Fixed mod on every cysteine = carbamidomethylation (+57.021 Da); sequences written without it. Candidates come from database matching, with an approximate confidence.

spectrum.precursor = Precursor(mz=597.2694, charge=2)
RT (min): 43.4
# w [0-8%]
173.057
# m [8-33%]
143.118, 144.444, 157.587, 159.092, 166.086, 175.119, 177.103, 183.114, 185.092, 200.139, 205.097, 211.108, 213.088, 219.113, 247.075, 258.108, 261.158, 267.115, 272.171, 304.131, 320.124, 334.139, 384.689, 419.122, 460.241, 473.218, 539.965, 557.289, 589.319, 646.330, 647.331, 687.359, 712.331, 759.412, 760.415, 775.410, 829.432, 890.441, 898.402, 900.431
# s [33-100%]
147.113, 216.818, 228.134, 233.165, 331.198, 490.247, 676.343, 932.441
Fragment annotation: y1 +R 175.119; y4 +PSM 490.247; y5 +V 589.319; y6 +S 676.343; y7 +V 775.410; y8 +D 890.441; b2 +GD 173.057; b4 +MD 419.122; y4-NH3 473.218
Assignment: GDMDVSVPSMR
Est. probability: 0.99
Alternative assignments: nothing close
Calculated monoisotopic mass: 1192.5216 Da
Precursor mass error: +2.2 ppm
Matched intensity: 25%
Protein match: AHNAK nucleoprotein (AHNAK, A0A3Q1NE82)
Protein positions: 5055-5065
Species: Bos taurus
Order taken from the database: G1-D2, P8-M10

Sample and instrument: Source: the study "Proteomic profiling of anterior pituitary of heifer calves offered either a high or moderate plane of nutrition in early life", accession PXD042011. The sample derives from Bos taurus. Sample conditions: material: anterior pituitary; time: 21 weeks of age. The protease here was trypsin. Spectra were recorded on Q Exactive HF using HCD fragmentation.